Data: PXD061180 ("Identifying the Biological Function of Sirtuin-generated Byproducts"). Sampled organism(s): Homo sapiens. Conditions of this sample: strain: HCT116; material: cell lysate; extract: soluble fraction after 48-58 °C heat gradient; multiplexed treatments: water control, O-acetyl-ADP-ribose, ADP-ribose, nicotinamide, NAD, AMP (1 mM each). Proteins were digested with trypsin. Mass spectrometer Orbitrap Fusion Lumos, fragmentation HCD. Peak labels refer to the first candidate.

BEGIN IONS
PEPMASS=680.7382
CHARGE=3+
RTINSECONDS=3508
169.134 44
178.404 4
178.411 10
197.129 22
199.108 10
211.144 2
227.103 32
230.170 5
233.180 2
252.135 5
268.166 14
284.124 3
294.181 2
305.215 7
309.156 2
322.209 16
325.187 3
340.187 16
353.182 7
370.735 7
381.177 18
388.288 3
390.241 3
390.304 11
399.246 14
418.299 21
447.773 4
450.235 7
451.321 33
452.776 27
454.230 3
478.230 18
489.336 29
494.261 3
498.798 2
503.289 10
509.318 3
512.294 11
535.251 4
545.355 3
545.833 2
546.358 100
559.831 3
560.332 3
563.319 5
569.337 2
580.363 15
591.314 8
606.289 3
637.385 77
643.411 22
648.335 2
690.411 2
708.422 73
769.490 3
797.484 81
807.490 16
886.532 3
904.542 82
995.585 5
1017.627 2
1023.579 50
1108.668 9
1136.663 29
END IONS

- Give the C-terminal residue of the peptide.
  The residue is lysine (K).

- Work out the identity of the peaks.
  451.321 = y1, 580.363 = y2, 637.385 = y3, 708.422 = y4, 807.490 = y5, 904.542 = y6, 452.776 = y6^2, 1017.627 = y7, 509.318 = y7^2, 418.299 = b1, 489.336 = b2, 546.358 = b3, 643.411 = b4, 797.484 = b6, 1023.579 = b8, 1136.663 = b9, 690.411 = y4-H2O, 886.532 = y6-H2O, 390.304 = a1, 769.490 = a6, 995.585 = a8, 1108.668 = a9, 169.134 = internal PV-CO, 197.129 = internal PV, 199.108 = internal PE-CO, 211.144 = internal LP, 227.103 = internal PE, 252.135 = internal GPP, 268.166 = internal PVA, 284.124 = internal GPE, 309.156 = internal GPPG, 325.187 = internal PVAG, 340.187 = internal PEL, 381.177 = internal PGPE, 454.230 = internal PVAGE, 478.230 = internal PPGPE, 494.261 = internal PGPEL, 591.314 = internal PPGPEL, 305.215 = whole tag

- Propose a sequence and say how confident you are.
  [+304.2071]-LAGPPGPELPVAGEK[+304.2071] (prob. 0.99)

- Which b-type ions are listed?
  b1, b2, b3, b4, b6, b8 and b9.